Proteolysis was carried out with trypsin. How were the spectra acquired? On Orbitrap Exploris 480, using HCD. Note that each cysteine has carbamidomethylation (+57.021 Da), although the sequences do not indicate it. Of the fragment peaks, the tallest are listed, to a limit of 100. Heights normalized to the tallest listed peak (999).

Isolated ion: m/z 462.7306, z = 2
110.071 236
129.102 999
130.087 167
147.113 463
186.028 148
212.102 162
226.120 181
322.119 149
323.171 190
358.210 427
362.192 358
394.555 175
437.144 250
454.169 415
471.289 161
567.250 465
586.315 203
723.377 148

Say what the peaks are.
110.071 H immonium; 129.102 y_1-H2O; 130.087 y_1-NH3; 147.113 y_1; 212.102 internal PN; 322.119 b_3-NH3; 358.210 y_3; 362.192 y_6²⁺; 437.144 b_4-NH3; 454.169 b_4; 471.289 y_4; 567.250 b_5; 586.315 y_5; 723.377 y_6

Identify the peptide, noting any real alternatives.
SNHDLPNK
Estimated confidence: 99%